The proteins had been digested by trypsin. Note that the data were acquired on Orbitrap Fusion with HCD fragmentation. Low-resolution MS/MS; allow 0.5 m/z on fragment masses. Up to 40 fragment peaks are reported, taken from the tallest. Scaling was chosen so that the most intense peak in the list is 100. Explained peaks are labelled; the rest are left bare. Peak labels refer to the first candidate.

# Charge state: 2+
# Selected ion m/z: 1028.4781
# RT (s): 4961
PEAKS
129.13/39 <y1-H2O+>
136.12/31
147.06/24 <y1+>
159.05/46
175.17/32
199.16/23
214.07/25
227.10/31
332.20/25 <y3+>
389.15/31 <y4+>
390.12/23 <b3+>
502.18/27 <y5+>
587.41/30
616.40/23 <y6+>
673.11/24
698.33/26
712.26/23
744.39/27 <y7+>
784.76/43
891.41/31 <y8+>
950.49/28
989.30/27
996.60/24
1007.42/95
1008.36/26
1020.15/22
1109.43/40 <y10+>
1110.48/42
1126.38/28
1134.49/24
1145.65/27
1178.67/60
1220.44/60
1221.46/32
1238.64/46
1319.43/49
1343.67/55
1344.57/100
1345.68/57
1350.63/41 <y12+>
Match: EEMTSQLQSMFQNLGGQK
Match probability: 99%
Calculated mass: 2054.9401 Da
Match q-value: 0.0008
Observed mass: 2054.942 Da
Cleavage: one end was not made by the enzyme
Residues whose order the peaks leave open: E1-M3, T4-Q6, L7-Q8, S9-M10, G16-Q17